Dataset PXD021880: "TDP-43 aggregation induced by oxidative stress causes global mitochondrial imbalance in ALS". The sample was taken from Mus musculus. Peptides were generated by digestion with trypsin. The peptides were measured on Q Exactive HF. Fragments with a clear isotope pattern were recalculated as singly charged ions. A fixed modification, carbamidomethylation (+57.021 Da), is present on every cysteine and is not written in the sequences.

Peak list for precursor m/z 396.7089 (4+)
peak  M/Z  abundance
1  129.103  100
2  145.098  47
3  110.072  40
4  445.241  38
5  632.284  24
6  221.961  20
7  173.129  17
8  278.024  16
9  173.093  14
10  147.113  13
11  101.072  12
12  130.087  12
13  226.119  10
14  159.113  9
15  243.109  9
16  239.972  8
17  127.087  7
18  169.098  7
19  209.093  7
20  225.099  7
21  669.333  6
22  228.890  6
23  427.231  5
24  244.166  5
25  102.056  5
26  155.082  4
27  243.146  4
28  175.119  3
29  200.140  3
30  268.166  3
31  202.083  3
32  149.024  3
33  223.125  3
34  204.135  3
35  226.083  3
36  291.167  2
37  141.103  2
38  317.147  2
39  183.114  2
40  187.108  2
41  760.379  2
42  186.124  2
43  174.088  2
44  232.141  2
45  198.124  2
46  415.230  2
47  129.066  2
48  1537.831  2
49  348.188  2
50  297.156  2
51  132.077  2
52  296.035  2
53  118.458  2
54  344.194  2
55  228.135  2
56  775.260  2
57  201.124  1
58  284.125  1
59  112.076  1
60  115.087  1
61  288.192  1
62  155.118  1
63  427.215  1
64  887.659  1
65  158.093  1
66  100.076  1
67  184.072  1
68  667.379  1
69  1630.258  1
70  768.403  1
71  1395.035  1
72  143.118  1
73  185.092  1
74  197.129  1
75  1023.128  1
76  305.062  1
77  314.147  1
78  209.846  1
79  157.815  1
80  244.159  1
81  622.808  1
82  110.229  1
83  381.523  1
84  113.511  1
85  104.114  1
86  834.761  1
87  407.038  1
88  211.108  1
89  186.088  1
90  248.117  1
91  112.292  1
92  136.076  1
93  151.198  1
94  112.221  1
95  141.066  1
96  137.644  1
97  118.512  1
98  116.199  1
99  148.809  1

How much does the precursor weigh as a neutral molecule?
1582.806 Da, where the mass equals 4 times (m/z − 1.00728).

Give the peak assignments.
y1 +K: 147.113
y2 +G: 204.135
y3 +S: 291.167
y4 +G: 348.188
y5 +P: 445.241
y5++: 223.125
y7 +SH: 669.333
y8 +V: 768.403
b2 +TA: 173.093
b4 +NK: 415.230
y1-H2O: 129.103
y1-NH3: 130.087
y2-H2O: 186.124
y2-NH3: 187.108
y5-H2O: 427.231
b2-H2O: 155.082
a2: 145.098
internal GSG-H2O: 184.072
internal GSG: 202.083
internal NKT: 344.194
immonium H: 110.072

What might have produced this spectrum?
1. TANKTVNSVSHPGSGK (prob. 99%)

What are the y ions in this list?
y1, y2, y3, y4, y5, y7 and y8.